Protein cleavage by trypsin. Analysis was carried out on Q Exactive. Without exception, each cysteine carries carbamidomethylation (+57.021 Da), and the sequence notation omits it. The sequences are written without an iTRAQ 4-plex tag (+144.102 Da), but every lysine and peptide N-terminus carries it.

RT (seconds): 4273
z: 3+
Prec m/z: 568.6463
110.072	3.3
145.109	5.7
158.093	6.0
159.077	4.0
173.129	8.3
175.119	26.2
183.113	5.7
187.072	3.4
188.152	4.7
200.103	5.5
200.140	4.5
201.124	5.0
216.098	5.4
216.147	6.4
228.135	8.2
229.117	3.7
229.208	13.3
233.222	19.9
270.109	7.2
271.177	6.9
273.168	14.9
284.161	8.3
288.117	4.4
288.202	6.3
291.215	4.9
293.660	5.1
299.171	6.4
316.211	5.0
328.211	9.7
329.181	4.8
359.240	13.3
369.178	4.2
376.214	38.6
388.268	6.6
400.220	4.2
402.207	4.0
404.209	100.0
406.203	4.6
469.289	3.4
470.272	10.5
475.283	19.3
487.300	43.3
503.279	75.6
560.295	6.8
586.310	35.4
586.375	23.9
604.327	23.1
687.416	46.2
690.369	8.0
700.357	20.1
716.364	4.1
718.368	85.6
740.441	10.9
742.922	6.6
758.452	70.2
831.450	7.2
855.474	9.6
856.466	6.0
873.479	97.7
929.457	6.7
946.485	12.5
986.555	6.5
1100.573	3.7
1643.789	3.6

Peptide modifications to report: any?
No.

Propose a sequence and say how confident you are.
AGMVTNIDATVQAIR
Match confidence: 0.99
Lower-ranked matches: none

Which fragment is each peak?
175.12 y1 +R, 288.20 y2 +I, 359.24 y3 +A, 487.30 y4 +Q, 687.42 y6 +TV, 758.45 y7 +A, 873.48 y8 +D, 986.56 y9 +I, 216.15 b1 +A, 273.17 b2 +G, 404.21 b3 +M, 503.28 b4 +V, 604.33 b5 +T, 718.37 b6 +N, 831.45 b7 +I, 946.49 b8 +D, 158.09 y1-NH3, 271.18 y2-NH3, 469.29 y4-H2O, 470.27 y4-NH3, 740.44 y7-H2O, 855.47 y8-H2O, 586.31 b5-H2O, 700.36 b6-H2O, 929.46 b8-NH3, 188.15 a1, 376.21 a3, 475.28 a4, 690.37 a6, 159.08 DA-CO internal, 173.13 VT-CO internal, 183.11 VT-H2O internal, 187.07 DA internal, 200.10 QA internal, 200.14 NI-CO internal, 201.12 VT internal, 216.10 TN internal, 228.14 NI internal, 229.12 ID internal, 270.11 DAT-H2O internal, 288.12 DAT internal, 299.17 VQA internal, 329.18 TNI internal, 400.22 ATVQ internal, 145.11 whole tag

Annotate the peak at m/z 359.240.
m/z 359.240 is labelled y3, which refers to the last 3 residues (AIR), charge 1+.

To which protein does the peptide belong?
Cell division protein FtsA (ftsA, A0A1D3IEB2), residues 46 to 60 (shared; other genes: 1).